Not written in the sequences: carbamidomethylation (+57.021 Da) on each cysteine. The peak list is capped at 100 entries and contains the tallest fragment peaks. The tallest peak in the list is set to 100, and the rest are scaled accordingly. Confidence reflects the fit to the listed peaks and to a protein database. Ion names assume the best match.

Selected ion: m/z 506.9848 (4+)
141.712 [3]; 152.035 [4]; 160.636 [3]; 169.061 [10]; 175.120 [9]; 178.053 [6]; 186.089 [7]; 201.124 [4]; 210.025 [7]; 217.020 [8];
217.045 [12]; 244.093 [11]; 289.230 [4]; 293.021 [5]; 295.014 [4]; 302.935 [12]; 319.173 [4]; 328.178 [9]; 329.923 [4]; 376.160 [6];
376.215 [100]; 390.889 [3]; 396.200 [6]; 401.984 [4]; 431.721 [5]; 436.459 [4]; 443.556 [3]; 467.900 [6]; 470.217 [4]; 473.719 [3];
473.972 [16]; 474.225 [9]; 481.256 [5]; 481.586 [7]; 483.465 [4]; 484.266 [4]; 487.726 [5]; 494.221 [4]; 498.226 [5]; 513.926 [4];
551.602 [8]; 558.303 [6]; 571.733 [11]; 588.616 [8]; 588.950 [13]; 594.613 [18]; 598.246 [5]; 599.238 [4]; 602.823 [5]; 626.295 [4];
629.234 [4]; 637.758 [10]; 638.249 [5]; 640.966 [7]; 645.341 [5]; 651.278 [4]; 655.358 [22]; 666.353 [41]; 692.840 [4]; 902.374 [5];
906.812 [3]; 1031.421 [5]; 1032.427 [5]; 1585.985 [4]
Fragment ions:
175.12 y1
244.09 b2
376.22 y5²⁺
467.90 y10³⁺
551.60 y12³⁺
571.73 b9-NH3²⁺
594.61 y13³⁺
629.23 b10-NH3²⁺
637.76 b10²⁺
692.84 y10-NH3²⁺
Proposed sequence: DQENHYTDRDYRKER
Reliability: strong, 90%
Could also be: -
PTMs: none
Error: +0.2 ppm
Intensity explained: 34%
Bond coverage: 5 of 14
Organism: Homo sapiens
Residues whose order the peaks leave open: D1-Q2, N4-H5, Y6-D10, Y11-E14

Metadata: The sample is from Homo sapiens. Protease for the digest: trypsin. Fragmentation: HCD; instrument: Q Exactive HF.